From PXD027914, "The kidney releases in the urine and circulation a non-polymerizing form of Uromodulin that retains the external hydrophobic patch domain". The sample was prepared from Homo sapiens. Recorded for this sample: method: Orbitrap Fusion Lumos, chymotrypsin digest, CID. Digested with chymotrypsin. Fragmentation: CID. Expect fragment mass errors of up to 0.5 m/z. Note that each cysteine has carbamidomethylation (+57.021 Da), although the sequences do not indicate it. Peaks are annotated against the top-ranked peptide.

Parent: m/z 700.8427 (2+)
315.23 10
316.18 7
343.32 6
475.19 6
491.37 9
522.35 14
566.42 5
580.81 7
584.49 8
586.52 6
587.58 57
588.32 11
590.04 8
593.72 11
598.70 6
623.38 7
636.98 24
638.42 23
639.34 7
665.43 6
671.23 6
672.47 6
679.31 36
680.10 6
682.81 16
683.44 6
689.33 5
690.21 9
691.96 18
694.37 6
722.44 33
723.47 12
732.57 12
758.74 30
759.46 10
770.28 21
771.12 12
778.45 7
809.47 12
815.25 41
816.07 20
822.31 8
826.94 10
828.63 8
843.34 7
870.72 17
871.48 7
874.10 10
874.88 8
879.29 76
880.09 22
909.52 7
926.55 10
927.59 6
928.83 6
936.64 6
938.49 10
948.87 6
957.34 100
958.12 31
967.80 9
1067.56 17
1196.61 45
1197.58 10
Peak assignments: 679.31: y5; 778.45: y6 +V; 879.29: y7 +T; 665.43: y11^2+; 522.35: b5; 623.38: b6 +T; 722.44: b7 +V; 809.47: b8 +S; 938.49: b9 +E; 1067.56: b10 +E; 1196.61: b11 +E; 691.96: prec-H2O^2+; 723.47: b7 isotope; 1197.58: b11 isotope
Peptide: AHSILTVSEEEW
Assignment confidence: 0.99
Modified residues: none | Calculated mass: 1399.6620 Da | Explained intensity: 30% | Bonds covered: 8 of 11 | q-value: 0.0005 | Precursor neutral mass: 1399.671 Da | Residues the ladder does not order: H2-L5